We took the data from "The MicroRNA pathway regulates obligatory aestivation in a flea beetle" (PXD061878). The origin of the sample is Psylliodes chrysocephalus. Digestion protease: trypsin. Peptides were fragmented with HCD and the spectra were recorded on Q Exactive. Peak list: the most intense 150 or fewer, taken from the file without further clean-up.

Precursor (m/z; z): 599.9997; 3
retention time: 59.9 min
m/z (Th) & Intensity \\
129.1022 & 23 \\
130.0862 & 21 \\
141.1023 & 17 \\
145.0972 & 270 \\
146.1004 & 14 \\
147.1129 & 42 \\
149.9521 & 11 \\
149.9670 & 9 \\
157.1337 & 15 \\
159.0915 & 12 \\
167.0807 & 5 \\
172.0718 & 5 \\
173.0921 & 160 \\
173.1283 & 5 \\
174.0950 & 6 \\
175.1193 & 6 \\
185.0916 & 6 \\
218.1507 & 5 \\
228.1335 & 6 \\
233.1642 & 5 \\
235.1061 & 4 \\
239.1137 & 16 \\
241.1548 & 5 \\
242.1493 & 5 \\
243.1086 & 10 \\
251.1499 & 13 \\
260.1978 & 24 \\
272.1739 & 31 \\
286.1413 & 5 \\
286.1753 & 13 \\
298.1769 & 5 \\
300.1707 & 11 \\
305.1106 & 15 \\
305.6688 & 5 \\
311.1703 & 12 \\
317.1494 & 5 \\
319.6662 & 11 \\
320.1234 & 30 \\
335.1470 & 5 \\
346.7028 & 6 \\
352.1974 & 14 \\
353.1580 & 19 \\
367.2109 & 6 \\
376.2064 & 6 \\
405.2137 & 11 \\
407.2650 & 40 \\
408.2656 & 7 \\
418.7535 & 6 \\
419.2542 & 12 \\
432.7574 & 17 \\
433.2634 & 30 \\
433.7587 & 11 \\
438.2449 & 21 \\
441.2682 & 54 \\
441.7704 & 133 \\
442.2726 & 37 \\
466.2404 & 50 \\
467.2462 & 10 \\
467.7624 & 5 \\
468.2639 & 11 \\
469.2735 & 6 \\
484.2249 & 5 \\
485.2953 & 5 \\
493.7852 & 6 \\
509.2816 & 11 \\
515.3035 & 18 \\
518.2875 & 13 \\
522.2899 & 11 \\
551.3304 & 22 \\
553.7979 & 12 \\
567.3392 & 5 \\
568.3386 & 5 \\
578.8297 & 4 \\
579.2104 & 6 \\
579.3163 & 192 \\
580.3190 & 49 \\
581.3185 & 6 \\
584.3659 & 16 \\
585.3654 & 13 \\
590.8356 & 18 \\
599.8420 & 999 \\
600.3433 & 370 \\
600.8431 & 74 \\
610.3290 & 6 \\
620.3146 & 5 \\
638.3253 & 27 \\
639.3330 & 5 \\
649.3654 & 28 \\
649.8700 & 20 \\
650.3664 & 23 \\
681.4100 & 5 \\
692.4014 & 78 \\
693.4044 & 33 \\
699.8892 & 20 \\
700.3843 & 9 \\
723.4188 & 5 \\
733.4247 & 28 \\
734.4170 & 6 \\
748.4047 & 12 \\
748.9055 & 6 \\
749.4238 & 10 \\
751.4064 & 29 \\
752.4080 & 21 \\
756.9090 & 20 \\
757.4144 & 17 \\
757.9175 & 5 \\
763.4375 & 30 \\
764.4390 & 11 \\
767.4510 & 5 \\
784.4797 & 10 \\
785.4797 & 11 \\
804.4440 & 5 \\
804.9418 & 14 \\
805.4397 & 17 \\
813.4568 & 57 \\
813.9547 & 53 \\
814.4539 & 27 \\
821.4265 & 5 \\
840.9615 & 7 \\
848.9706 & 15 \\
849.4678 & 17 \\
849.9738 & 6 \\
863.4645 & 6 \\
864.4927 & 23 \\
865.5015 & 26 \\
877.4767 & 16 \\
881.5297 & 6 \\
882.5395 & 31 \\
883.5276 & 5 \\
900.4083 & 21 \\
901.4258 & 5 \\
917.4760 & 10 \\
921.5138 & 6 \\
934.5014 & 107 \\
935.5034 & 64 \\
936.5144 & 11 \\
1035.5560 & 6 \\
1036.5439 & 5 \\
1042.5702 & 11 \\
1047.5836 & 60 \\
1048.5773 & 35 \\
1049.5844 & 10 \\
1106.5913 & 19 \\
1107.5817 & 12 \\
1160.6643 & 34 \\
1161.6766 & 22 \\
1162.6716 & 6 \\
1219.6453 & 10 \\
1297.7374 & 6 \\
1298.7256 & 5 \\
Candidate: TALNTHLIGNAIGDFIK, 99%
PTMs: none
Intensity explained: 48%
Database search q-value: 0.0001
Interpreted peaks:
- 129.1022: y1-H2O
- 130.0862: y1-NH3
- 145.0972: a2
- 146.1004: a2 13C
- 147.1129: y1
- 172.0718: int GN
- 173.0921: b2
- 174.0950: b2 13C
- 228.1335: int LN
- 239.1137: int TH
- 242.1493: int AIG
- 243.1086: int GNA
- 251.1499: int HL
- 260.1978: y2
- 286.1413: int IGD
- 286.1753: b3
- 319.6662: b6 2+
- 320.1234: int GDF
- 335.1470: int NTH-H2O
- 346.7028: y6 2+
- 352.1974: int THL
- 353.1580: int NTH
- 376.2064: b7 2+
- 407.2650: y3
- 408.2656: y3 13C
- 432.7574: b8 2+
- 466.2404: int LNTH
- 467.2462: int LNTH 13C
- 509.2816: b10-H2O 2+
- 518.2875: b10 2+
- 522.2899: y4
- 553.7979: b11 2+
- 579.3163: y5
- 580.3190: y5 13C
- 581.3185: y5 13C2
- 610.3290: a6
- 620.3146: b6-H2O
- 638.3253: b6
- 639.3330: b6 13C
- 649.3654: y12 2+
- 649.8700: y12 2+ 13C
- 650.3664: y12 2+ 13C2
- 692.4014: y6
- 693.4044: y6 13C
- 699.8892: y13 2+
- 700.3843: y13 2+ 13C
- 723.4188: a7
- 748.4047: y14-NH3 2+
- 748.9055: y14-NH3 2+ 13C
- 751.4064: b7
- 752.4080: b7 13C
- 756.9090: y14 2+
- 757.4144: y14 2+ 13C
- 757.9175: y14 2+ 13C2
- 763.4375: y7
- 764.4390: y7 13C
- 804.4440: y15-H2O 2+
- 804.9418: y15-NH3 2+
- 805.4397: y15-NH3 2+ 13C
- 813.4568: y15 2+
- 813.9547: y15 2+ 13C
- 814.4539: y15 2+ 13C2
- 848.9706: y16 2+
- 849.4678: y16 2+ 13C
- 849.9738: y16 2+ 13C2
- 864.4927: b8
- 865.5015: b8 13C
- 877.4767: y8
- 917.4760: y9-NH3
- 921.5138: b9
- 934.5014: y9
- 935.5034: y9 13C
- 936.5144: y9 13C2
- 1035.5560: b10
- 1047.5836: y10
- 1106.5913: b11
- 1160.6643: y11
- 1161.6766: y11 13C
- 1162.6716: y11 13C2
- 1297.7374: y12